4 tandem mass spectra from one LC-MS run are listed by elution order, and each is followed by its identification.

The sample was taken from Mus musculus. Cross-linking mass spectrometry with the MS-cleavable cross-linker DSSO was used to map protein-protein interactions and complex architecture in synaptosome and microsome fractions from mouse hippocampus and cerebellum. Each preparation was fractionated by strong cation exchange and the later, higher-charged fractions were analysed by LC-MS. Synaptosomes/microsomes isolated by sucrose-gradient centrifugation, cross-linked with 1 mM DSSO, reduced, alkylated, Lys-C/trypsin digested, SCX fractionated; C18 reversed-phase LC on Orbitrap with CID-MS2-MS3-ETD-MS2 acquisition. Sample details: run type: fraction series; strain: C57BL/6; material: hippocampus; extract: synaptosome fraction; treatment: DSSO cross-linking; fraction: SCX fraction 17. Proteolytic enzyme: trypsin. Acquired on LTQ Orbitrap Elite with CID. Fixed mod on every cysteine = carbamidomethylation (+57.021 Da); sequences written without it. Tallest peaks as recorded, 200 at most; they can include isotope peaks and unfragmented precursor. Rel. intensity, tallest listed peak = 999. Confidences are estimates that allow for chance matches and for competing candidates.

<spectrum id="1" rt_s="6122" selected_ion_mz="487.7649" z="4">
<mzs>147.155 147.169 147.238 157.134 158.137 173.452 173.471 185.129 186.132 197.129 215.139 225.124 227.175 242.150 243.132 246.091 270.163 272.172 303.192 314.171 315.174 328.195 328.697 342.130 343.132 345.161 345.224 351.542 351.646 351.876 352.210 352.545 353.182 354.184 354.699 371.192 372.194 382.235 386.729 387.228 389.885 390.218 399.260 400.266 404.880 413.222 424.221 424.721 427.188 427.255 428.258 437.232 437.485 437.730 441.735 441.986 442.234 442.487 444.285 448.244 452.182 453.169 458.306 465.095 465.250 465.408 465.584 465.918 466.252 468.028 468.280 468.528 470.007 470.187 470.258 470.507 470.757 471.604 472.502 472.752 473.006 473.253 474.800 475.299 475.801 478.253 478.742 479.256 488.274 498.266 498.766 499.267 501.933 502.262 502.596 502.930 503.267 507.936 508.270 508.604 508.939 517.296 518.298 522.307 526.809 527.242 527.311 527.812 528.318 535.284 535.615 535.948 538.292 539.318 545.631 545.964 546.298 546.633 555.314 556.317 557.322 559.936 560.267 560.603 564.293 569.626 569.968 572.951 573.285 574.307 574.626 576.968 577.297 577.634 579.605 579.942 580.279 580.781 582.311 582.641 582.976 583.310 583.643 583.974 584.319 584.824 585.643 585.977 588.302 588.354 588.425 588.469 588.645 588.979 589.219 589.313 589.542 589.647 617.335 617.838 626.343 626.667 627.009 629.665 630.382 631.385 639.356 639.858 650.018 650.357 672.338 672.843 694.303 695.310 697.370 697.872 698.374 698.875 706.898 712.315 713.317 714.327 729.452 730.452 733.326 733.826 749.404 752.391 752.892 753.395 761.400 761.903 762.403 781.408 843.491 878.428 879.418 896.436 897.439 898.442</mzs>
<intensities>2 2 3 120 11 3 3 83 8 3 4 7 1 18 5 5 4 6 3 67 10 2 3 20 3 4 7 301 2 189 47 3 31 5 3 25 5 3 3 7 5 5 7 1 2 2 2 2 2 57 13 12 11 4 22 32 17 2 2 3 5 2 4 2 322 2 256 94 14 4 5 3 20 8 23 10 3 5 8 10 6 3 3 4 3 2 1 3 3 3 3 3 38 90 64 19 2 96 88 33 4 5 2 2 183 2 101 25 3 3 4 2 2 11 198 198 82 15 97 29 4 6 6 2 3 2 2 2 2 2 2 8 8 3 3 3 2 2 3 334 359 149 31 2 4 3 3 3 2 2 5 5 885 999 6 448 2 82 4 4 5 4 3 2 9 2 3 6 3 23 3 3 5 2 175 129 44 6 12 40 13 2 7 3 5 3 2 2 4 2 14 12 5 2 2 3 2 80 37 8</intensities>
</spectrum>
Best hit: AIELQPEDPRGHFLLGR
Confidence: 90%
Alternative assignments: none found
PTMs: none
Calculated mass: 1947.0326 Da
Protein match: Regulator of microtubule dynamics protein 3 (Rmdn3, Q3UJU9)
Ion assignments:
345.224 y3
458.306 y4
303.192 y5++
526.809 y9++
351.542 y9+++
389.885 y10+++
697.370 y12++
465.250 y12+++
761.400 y13++
507.936 y13+++
545.631 y14+++
588.645 y15+++
441.735 y15++++
626.343 y16+++
470.007 y16++++
185.129 b2
314.171 b3
427.255 b4
555.314 b5
781.408 b7
896.436 b8
672.338 b12++
535.284 b14+++
328.195 y3-NH3
588.354 y5-NH3
752.391 y13-H2O++
752.892 y13-NH3++
538.292 b5-NH3
878.428 b8-H2O
879.418 b8-NH3
157.134 a2
399.260 a4
650.018 precursor+++
227.175 internal LL
242.150 internal LQ
342.130 internal PED
353.182 internal ELQ-H2O
371.192 internal ELQ
448.244 internal PRGH
470.187 internal QPED
158.137 a2 isotope
186.132 b2 isotope
315.174 b3 isotope
343.132 internal PED isotope
351.876 y9+++ isotope
352.210 y9+++ 2nd isotope
352.545 y9+++ 3rd isotope
354.184 internal ELQ-H2O isotope
372.194 internal ELQ isotope
390.218 y10+++ isotope
400.266 a4 isotope
428.258 b4 isotope
441.986 y15++++ isotope
442.234 y15++++ 2nd isotope
442.487 y15++++ 3rd isotope
465.584 y12+++ isotope
465.918 y12+++ 2nd isotope
466.252 y12+++ 3rd isotope
470.258 y16++++ isotope
470.507 y16++++ 2nd isotope
470.757 y16++++ 3rd isotope
508.270 y13+++ isotope
508.604 y13+++ 2nd isotope
508.939 y13+++ 3rd isotope
527.311 y9++ isotope
527.812 y9++ 2nd isotope
528.318 y9++ 3rd isotope
535.615 b14+++ isotope
535.948 b14+++ 2nd isotope
545.964 y14+++ isotope
546.298 y14+++ 2nd isotope
546.633 y14+++ 3rd isotope
556.317 b5 isotope
557.322 b5 2nd isotope
588.979 y15+++ isotope
589.313 y15+++ 2nd isotope
589.647 y15+++ 3rd isotope
672.843 b12++ isotope
697.872 y12++ isotope
698.374 y12++ 2nd isotope
698.875 y12++ 3rd isotope
753.395 y13-NH3++ isotope
761.903 y13++ isotope
762.403 y13++ 2nd isotope
897.439 b8 isotope
898.442 b8 2nd isotope

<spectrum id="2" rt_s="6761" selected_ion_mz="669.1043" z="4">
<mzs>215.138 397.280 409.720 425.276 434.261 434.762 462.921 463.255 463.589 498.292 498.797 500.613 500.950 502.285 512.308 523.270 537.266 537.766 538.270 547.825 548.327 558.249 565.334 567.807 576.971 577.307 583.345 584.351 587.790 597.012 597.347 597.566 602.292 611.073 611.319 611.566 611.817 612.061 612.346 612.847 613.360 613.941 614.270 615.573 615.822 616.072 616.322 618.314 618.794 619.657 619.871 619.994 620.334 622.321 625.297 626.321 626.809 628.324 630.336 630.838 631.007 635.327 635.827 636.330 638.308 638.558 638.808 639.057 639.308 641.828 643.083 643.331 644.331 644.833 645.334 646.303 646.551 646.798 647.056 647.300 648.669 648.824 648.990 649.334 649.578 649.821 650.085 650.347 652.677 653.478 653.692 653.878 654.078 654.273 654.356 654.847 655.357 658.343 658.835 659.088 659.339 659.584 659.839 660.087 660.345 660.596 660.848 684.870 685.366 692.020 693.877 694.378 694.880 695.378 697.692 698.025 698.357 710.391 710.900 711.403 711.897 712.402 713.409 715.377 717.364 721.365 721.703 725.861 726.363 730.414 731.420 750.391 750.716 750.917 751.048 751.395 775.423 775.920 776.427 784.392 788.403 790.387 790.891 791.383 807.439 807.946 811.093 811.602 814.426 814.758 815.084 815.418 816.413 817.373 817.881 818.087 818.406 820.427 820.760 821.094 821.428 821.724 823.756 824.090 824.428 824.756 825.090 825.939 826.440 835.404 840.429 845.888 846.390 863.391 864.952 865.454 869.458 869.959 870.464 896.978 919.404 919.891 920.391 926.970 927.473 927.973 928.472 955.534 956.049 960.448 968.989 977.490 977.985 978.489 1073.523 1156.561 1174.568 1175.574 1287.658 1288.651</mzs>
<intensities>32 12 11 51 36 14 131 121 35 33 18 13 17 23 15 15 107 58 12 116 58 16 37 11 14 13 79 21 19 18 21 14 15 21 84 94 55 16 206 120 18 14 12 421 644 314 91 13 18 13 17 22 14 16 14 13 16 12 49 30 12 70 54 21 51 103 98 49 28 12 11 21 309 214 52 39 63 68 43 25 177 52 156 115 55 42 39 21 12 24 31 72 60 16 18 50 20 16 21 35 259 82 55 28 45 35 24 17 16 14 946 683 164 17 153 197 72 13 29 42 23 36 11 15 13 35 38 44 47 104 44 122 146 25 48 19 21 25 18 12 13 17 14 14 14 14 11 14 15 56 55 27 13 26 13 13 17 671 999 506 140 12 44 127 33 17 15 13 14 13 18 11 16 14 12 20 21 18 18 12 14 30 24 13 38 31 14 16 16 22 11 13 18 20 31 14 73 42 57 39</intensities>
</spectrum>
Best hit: LTPISAFSQDNIYEVQPPRVDRK
Confidence: 99%
Alternative assignments: none found
PTMs: none
Calculated mass: 2672.3922 Da
Protein match: Polyphosphoinositide phosphatase (Fig4, Q91WF7)
Ion assignments:
434.261 y7++
498.292 y8++
547.825 y9++
612.346 y10++
693.877 y11++
462.921 y11+++
500.613 y12+++
807.439 y13++
864.952 y14++
576.971 y14+++
619.657 y15+++
648.669 y16+++
697.692 y17+++
721.365 y18+++
820.427 y21+++
615.573 y21++++
215.138 b2
425.276 b4
512.308 b5
583.345 b6
730.414 b7
1174.568 b11
1287.658 b12
684.870 y11-H2O++
565.334 b6-H2O
1156.561 b11-H2O
397.280 a4
434.762 y7++ isotope
463.255 y11+++ isotope
463.589 y11+++ 2nd isotope
498.797 y8++ isotope
500.950 y12+++ isotope
548.327 y9++ isotope
577.307 y14+++ isotope
584.351 b6 isotope
612.847 y10++ isotope
615.822 y21++++ isotope
616.072 y21++++ 2nd isotope
616.322 y21++++ 3rd isotope
619.994 y15+++ isotope
685.366 y11-H2O++ isotope
694.378 y11++ isotope
694.880 y11++ 2nd isotope
695.378 y11++ 3rd isotope
698.025 y17+++ isotope
698.357 y17+++ 2nd isotope
721.703 y18+++ isotope
731.420 b7 isotope
807.946 y13++ isotope
820.760 y21+++ isotope
821.094 y21+++ 2nd isotope
821.428 y21+++ 3rd isotope
865.454 y14++ isotope
1175.574 b11 isotope
1288.651 b12 isotope

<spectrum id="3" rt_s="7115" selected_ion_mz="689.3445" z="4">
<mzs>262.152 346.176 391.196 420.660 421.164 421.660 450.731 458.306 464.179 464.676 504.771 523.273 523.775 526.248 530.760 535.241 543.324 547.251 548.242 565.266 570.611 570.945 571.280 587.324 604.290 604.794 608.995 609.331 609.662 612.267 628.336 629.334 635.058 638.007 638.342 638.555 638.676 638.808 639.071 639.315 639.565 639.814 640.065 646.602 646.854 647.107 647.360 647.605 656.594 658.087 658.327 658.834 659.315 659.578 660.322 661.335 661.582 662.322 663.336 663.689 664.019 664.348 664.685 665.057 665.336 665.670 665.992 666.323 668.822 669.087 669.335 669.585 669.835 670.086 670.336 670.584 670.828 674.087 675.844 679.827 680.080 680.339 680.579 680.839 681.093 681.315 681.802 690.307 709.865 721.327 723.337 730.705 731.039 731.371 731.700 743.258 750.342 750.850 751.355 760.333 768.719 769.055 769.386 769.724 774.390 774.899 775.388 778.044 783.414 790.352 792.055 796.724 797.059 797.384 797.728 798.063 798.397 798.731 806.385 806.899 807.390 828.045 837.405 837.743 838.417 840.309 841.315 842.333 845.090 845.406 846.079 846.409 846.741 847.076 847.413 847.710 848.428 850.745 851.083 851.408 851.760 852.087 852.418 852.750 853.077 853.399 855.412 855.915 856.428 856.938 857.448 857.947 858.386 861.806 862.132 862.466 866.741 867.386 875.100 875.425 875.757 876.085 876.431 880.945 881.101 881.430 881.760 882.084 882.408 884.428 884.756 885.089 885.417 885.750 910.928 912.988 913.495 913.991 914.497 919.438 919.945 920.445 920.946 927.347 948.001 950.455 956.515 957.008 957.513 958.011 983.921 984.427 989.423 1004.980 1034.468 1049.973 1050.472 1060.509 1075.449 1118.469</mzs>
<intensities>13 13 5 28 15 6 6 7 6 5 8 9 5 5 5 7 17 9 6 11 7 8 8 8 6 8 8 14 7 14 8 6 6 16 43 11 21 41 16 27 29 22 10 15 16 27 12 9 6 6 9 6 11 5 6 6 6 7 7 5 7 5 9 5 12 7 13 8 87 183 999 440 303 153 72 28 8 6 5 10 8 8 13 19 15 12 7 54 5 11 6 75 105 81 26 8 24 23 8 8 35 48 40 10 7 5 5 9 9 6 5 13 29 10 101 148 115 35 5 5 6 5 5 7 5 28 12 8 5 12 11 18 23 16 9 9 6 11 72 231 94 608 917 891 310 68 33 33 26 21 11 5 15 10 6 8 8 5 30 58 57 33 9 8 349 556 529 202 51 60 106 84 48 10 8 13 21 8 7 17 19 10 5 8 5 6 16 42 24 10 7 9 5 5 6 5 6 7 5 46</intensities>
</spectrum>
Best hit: ISYSNPVRQPLYEFEDCLGGGKPK
Confidence: 90%
Alternative assignments: none found
PTMs: only the fixed ones
Calculated mass: 2753.3483 Da
Protein match: Ubiquitin-like modifier-activating enzyme ATG7 (Atg7, Q9D906)
Ion assignments:
543.324 y6
1060.509 y10
530.760 y10++
604.290 y11++
668.822 y12++
750.342 y13++
806.899 y14++
855.412 y15++
570.611 y15+++
919.438 y16++
665.336 y17+++
730.705 y19+++
768.719 y20+++
797.728 y21+++
852.087 y22+++
639.315 y22++++
881.101 y23+++
565.266 b5
662.322 b6
523.273 b9++
628.336 b11++
709.865 b12++
774.390 b13++
1049.973 b17++
910.928 y16-NH3++
346.176 b3-H2O
547.251 b5-H2O
548.242 b5-NH3
450.731 b8-NH3++
523.775 b9++ isotope
570.945 y15+++ isotope
571.280 y15+++ 2nd isotope
604.794 y11++ isotope
639.565 y22++++ isotope
639.814 y22++++ 2nd isotope
640.065 y22++++ 3rd isotope
665.670 y17+++ isotope
731.039 y19+++ isotope
731.371 y19+++ 2nd isotope
731.700 y19+++ 3rd isotope
750.850 y13++ isotope
751.355 y13++ 2nd isotope
769.055 y20+++ isotope
769.386 y20+++ 2nd isotope
769.724 y20+++ 3rd isotope
774.899 b13++ isotope
798.063 y21+++ isotope
798.397 y21+++ 2nd isotope
798.731 y21+++ 3rd isotope
852.418 y22+++ isotope
852.750 y22+++ 2nd isotope
853.077 y22+++ 3rd isotope
855.915 y15++ isotope
881.430 y23+++ isotope
881.760 y23+++ 2nd isotope
919.945 y16++ isotope
920.445 y16++ 2nd isotope
920.946 y16++ 3rd isotope
1050.472 b17++ isotope

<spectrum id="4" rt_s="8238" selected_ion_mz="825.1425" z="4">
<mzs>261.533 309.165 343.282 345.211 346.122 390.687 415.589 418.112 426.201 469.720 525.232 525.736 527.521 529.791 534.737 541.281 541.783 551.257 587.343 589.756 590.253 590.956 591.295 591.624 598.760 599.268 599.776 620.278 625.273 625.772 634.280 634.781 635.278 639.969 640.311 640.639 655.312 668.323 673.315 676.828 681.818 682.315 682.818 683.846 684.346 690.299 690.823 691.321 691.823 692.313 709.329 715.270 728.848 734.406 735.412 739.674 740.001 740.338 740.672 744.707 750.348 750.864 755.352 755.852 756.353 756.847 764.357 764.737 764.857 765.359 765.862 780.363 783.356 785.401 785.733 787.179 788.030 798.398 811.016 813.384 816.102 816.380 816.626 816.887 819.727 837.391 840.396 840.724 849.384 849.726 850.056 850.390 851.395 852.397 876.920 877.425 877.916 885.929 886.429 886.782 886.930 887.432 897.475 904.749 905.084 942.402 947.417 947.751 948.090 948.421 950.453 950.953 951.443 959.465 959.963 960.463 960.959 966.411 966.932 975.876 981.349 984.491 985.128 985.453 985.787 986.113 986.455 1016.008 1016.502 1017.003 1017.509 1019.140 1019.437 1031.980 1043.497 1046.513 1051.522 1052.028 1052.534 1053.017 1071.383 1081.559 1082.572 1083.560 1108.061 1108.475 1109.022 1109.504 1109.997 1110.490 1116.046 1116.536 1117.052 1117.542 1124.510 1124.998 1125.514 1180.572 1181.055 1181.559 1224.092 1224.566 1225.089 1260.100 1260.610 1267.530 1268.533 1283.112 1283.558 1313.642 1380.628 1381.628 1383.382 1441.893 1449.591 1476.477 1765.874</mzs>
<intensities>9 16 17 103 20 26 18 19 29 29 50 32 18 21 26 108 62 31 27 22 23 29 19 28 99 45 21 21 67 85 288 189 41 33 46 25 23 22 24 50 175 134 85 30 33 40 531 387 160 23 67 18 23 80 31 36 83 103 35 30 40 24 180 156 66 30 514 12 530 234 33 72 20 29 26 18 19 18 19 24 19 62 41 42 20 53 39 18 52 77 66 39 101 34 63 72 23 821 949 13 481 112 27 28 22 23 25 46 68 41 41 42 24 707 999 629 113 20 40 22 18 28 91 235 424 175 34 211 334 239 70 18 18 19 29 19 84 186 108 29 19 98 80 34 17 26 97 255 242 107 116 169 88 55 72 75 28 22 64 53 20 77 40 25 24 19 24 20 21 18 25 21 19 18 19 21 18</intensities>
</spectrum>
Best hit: HVEGQSAAASEEALFPFCREPSYFEIPTK
Confidence: 99%
Alternative assignments: none found
PTMs: only the fixed ones
Calculated mass: 3296.5448 Da
Protein match: Centrosomal protein of 170 kDa (Cep170, Q6A065)
Ion assignments:
345.211 y3
587.343 y5
734.406 y6
897.475 y7
984.491 y8
1081.559 y9
541.281 y9++
683.846 y11++
837.391 y13++
885.929 y14++
590.956 y14+++
959.465 y15++
639.969 y15+++
1016.008 y16++
1051.522 y17++
1116.046 y18++
1180.572 y19++
1224.092 y20++
816.380 y20+++
551.257 b5
709.329 b7
780.363 b8
390.687 b8++
851.395 b9
426.201 b9++
469.720 b10++
598.760 b12++
1267.530 b13
634.280 b13++
1380.628 b14
690.823 b14++
764.357 b15++
1109.022 b20++
739.674 b20+++
947.417 b25+++
985.128 b26+++
876.920 y14-H2O++
950.453 y15-H2O++
620.278 b6-H2O
692.313 b7-NH3
525.232 b11-H2O++
589.756 b12-H2O++
590.253 b12-NH3++
625.273 b13-H2O++
625.772 b13-NH3++
681.818 b14-H2O++
755.352 b15-H2O++
346.122 internal SEE
690.299 internal PFCRE
525.736 b11-H2O++ isotope
541.783 y9++ isotope
591.295 y14+++ isotope
591.624 y14+++ 2nd isotope
634.781 b13++ isotope
635.278 b13++ 2nd isotope
682.315 b14-H2O++ isotope
682.818 b14-H2O++ 2nd isotope
684.346 y11++ isotope
691.321 b14++ isotope
691.823 b14++ 2nd isotope
735.412 y6 isotope
755.852 b15-H2O++ isotope
756.353 b15-H2O++ 2nd isotope
764.857 b15++ isotope
765.359 b15++ 2nd isotope
765.862 b15++ 3rd isotope
852.397 b9 isotope
877.425 y14-H2O++ isotope
886.429 y14++ isotope
886.930 y14++ 2nd isotope
887.432 y14++ 3rd isotope
947.751 b25+++ isotope
948.090 b25+++ 2nd isotope
948.421 b25+++ 3rd isotope
950.953 y15-H2O++ isotope
959.963 y15++ isotope
960.463 y15++ 2nd isotope
960.959 y15++ 3rd isotope
1016.502 y16++ isotope
1017.003 y16++ 2nd isotope
1017.509 y16++ 3rd isotope
1052.028 y17++ isotope
1052.534 y17++ 2nd isotope
1082.572 y9 isotope
1268.533 b13 isotope
1381.628 b14 isotope